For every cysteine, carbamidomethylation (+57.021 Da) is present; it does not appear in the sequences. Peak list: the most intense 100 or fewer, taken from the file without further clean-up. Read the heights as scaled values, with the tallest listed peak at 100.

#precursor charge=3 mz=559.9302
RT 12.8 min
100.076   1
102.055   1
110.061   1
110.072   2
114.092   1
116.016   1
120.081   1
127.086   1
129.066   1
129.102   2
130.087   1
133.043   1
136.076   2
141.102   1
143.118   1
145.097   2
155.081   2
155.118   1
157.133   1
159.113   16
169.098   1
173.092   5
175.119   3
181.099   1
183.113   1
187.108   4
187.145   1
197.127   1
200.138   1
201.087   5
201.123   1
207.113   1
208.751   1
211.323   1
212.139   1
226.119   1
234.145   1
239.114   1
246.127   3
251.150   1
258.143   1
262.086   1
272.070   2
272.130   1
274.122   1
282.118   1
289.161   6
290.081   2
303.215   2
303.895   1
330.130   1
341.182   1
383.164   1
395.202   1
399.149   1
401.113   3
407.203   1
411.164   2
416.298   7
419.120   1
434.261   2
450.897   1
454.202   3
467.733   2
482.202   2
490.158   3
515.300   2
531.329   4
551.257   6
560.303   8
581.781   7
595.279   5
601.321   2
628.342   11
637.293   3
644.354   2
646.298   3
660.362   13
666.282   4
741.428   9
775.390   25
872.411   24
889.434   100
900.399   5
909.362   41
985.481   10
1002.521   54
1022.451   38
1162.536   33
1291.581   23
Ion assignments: no ion series assigned
Leading candidate: unknown
Neutral mass: 1676.769 Da

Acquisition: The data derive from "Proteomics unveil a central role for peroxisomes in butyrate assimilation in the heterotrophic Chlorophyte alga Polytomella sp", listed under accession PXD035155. Material from Polytomella sp. SAG 198.80 was analysed. Conditions of this sample: strain: SAG 198.80; material: cells; medium: HAP medium with acetate (1 gC/L); time: exponential growth phase. Cleavage enzyme: trypsin. Recorded on Q Exactive HF.